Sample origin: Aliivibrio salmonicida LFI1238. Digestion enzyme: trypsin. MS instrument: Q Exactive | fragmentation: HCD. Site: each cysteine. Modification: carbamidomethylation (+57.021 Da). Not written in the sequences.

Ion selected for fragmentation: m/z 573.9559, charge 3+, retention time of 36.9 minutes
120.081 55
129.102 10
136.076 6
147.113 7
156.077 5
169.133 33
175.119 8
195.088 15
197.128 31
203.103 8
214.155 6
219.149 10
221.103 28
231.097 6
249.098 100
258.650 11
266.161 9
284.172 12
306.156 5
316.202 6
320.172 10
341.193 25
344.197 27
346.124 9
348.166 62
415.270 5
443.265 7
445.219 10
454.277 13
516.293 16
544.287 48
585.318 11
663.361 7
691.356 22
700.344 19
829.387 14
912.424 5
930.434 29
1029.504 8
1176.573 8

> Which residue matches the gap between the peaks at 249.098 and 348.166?
Difference 99.068, in line with valine (V) (residue mass 99.068).

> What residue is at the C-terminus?
Lysine, written K.

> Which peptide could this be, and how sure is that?
[-17.0265]-QHVPVFVTEDMIGHK [99%]

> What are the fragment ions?
Imm-F (120.081); y1-H2O+ (129.102); y1+ (147.113); int(VP-CO) (169.133); int(GH) (195.088); int(VP) (197.128); int(TE-CO) (203.103); a2+ (221.103); int(TE) (231.097); b2+ (249.098); y2-H2O+ (266.161); y2+ (284.172); a3+ (320.172); y3+ (341.193); int(PVF) (344.197); int(TED) (346.124); b3+ (348.166); int(VPVF) (443.265); b4+ (445.219); y4+ (454.277); a5+ (516.293); b5+ (544.287); y5+ (585.318); a6+ (663.361); b6+ (691.356); y6+ (700.344); y7+ (829.387); y8-H2O+ (912.424); y8+ (930.434); y9+ (1029.504); y10+ (1176.573)

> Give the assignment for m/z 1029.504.
m/z 1029.504 is assigned as y9+, that is, the last 9 residues (VTEDMIGHK), charge 1+.

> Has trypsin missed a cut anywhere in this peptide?
Zero.

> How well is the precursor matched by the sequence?
By calculation the m/z is 573.9556, which means an error of +0.5 ppm.

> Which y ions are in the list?
y1, y2, y3, y4, y5, y6, y7, y8, y9 and y10.